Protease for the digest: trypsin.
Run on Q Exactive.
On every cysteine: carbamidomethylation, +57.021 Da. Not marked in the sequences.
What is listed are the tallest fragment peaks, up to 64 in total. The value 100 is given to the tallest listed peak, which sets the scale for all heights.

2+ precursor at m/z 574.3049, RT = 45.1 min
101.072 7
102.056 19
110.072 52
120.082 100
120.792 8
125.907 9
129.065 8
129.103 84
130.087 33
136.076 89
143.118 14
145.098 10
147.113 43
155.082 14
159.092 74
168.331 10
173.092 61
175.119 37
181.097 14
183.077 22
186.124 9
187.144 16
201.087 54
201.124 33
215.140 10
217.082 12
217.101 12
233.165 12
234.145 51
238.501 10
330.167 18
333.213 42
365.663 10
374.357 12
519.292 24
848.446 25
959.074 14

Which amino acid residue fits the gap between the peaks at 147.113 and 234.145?
For a gap of 87.032, the match is serine (S), with residue mass 87.032.

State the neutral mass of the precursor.
Computed: 1146.595 Da. Method: (m/z − 1.00728) × 2.

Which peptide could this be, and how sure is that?
  EAVTDLWVSK (secure)

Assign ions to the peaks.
{"147.11": "y1", "234.15": "y2", "333.21": "y3", "519.29": "y4", "848.45": "y7", "201.09": "b2", "129.10": "y1-H2O", "130.09": "y1-NH3", "183.08": "b2-H2O", "102.06": "a1", "173.09": "a2", "201.12": "int VT", "217.08": "int TD", "330.17": "int TDL", "159.09": "imm W"}

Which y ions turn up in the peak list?
y1, y2, y3, y4 and y7.

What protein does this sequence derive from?
site-specific DNA-methyltransferase (adenine-specific) (FUT82_04670, A0AAE6IS60, Treponema phagedenis), residues 5 to 14 (shared; other genes: 1).